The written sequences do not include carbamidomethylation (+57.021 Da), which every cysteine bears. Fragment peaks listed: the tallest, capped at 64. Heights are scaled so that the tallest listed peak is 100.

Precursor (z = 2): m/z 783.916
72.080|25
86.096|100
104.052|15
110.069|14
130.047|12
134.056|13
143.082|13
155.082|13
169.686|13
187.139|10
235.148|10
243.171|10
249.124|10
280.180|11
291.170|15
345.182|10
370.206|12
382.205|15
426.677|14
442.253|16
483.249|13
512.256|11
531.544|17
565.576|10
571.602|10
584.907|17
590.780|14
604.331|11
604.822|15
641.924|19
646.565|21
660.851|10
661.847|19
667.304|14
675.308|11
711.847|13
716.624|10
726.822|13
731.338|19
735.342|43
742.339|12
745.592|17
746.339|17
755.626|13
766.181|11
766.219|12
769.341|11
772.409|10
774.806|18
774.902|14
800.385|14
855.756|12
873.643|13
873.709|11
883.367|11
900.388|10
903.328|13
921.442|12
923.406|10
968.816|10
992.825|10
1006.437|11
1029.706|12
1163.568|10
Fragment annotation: 291.170 -> y3 | 604.331 -> y13 2+ | 661.847 -> y14 2+ | 800.385 -> b9 | 1163.568 -> b12 | 774.902 -> precursor-H2O 2+ | 72.080 -> imm(V) | 86.096 -> imm(L/I) | 104.052 -> imm(M)
Candidate: IMDAGALGAEIVLSGK, carrying a sodium ion in place of a proton (+21.982 Da) at an undetermined site
ID confidence: 25%
Runners-up: none close
Neutral mass: 1565.817 Da

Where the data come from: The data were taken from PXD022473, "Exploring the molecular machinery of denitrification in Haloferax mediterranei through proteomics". The biological material was derived from Haloferax mediterranei ATCC 33500. Experimental condition: strain: R-4 (ATCC 33500); material: membrane fraction (detergent micelles); genotype: wild type; treatment: anaerobic with 50 mM nitrate (denitrifying); time: 6 days anaerobic incubation; medium: 20% salt water with 0.5% yeast extract; extract: Triton X-100 solubilised membrane proteins; method: reversed-phase peptide LC, positive ESI QTOF, Auto MS/MS. Proteins were proteolysed with trypsin. Fragment ions were generated by CID.